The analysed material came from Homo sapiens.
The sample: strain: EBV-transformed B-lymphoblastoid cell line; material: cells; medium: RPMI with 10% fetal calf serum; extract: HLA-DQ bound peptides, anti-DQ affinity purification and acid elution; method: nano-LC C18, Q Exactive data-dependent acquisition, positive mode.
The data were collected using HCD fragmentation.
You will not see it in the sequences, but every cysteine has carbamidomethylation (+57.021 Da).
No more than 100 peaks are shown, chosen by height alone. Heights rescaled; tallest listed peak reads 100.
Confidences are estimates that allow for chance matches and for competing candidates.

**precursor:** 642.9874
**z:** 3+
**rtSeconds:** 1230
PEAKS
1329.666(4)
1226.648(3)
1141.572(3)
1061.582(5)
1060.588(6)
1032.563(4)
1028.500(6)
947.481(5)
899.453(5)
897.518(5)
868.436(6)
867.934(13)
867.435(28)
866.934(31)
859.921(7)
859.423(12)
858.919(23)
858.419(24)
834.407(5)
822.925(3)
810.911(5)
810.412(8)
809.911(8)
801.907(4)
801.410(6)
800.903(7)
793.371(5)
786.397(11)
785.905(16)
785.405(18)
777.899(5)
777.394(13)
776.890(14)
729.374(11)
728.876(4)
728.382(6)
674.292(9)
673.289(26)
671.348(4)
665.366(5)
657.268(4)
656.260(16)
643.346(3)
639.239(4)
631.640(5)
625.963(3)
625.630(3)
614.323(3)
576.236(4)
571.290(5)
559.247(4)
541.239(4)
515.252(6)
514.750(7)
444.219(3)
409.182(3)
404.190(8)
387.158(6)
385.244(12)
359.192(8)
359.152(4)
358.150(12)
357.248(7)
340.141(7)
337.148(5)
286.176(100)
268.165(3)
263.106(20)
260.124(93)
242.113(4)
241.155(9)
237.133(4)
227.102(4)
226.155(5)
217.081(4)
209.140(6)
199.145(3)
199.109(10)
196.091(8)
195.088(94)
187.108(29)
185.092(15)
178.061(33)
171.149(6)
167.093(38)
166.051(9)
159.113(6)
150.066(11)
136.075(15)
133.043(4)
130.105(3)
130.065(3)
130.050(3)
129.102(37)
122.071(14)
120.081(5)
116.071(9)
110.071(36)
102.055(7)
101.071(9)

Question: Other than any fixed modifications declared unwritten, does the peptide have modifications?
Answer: No, none.

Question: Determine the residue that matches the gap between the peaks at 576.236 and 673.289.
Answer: That is a gap of 97.053, so it matches proline (P) (residue mass 97.053).

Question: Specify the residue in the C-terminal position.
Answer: Asparagine (N).

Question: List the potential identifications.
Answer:
1. GHYGVQRTELLPGDRDN (99%)

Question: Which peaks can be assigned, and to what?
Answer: Q immonium at 101.071, E immonium at 102.055, H immonium at 110.071, Y immonium at 136.075, a2 at 167.093, b2 at 195.088, b2 isotope at 196.091, internal LPG at 268.165, y6 2+ at 337.148, b3-H2O at 340.141, b3 at 358.150, b3 isotope at 359.152, y3-NH3 at 387.158, y3 at 404.190, b9 2+ at 514.750, b9 2+ isotope at 515.252, internal PGDRD at 541.239, b10 2+ at 571.290, y5 at 576.236, y6-NH3 at 656.260, y6-NH3 isotope at 657.268, y6 at 673.289, y6 isotope at 674.292, y14-NH3 2+ at 776.890, y14-NH3 2+ isotope at 777.394, y14-NH3 2+ 2nd isotope at 777.899, y14 2+ at 785.405, y14 2+ isotope at 785.905, y15-NH3 2+ at 858.419, y15-NH3 2+ isotope at 858.919, y15-NH3 2+ 2nd isotope at 859.423, y15-NH3 2+ 3rd isotope at 859.921, y15 2+ at 866.934, y15 2+ isotope at 867.435, y15 2+ 2nd isotope at 867.934, y15 2+ 3rd isotope at 868.436, b8 at 899.453, b9 at 1028.500, b10 at 1141.572

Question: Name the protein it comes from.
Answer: Insulin-like growth factor-binding protein 7 (IGFBP7, Q16270), residues 199 to 215.